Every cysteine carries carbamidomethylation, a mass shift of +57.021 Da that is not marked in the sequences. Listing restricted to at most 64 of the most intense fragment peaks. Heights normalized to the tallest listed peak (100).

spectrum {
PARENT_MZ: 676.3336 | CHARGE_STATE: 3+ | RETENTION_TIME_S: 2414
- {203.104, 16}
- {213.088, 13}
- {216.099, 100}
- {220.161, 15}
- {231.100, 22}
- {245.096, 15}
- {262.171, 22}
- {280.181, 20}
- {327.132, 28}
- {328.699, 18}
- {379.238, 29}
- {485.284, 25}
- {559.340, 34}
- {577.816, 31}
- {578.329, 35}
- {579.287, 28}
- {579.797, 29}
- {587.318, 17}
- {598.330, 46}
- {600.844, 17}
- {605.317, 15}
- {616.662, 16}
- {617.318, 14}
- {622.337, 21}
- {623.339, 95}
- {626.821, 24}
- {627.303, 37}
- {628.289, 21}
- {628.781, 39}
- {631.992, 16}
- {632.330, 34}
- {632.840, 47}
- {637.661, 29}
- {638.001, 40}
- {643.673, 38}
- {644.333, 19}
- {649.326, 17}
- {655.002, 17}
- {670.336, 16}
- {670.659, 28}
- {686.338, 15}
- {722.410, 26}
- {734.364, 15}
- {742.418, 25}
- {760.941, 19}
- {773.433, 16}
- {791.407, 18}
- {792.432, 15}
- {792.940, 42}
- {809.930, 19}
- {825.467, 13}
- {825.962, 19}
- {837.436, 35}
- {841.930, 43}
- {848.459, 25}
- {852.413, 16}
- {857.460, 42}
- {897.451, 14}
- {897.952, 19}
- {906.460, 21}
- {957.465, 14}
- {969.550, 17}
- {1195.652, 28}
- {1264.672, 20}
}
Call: NTETSK(+4)S(ph)PEK(+4)DVPM(ox)VEK(+4), 0.98
Elemental formula: C80H124[2H]12N21O35PS; Monoisotopic mass: 2025.9719 Da; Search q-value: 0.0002; Organism: Homo sapiens; Precursor neutral mass: 2025.979 Da
Matched peaks:
216.099  b2
623.339  y5
632.840  y11-H3PO4++
598.330  y10++
841.930  y14++
857.460  y15-H3PO4++
792.940  y14-H3PO4++
643.673  parent-H3PO4+++
837.436  y7
559.340  y5-CH4SO
1195.652  y10
327.132  b3-H2O
670.659  parent-NH3+++
722.410  y6
485.284  y8++
742.418  y13-H3PO4++
262.171  y2-H2O
231.100  int TE
280.181  y2
1264.672  y11-H3PO4
809.930  y14-CH4SO++
897.952  y15-H2O++ isotope
791.407  y13++
655.002  parent-CH4SO+++
969.550  y8
773.433  y7-CH4SO
670.336  parent-H2O+++
203.104  int TE-CO
220.161  int SK(+4)
734.364  b7-H3PO4
245.096  int PM(ox)
897.451  y15-H2O++
213.088  int TE-H2O

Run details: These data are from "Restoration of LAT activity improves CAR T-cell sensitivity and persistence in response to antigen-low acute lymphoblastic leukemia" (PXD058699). Sample from Homo sapiens. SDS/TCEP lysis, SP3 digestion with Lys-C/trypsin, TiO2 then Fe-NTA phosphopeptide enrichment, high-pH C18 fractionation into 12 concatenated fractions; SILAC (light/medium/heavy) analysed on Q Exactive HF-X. Sample conditions: strain: Jurkat (CD22BBz CAR clone) co-incubated with NALM6; material: cells; time: 15 min co-incubation; extract: phosphopeptides (TiO2 and Fe-NTA enrichment); fraction: high pH fraction 11. The protease used was trypsin. Acquired on Q Exactive HF-X with HCD.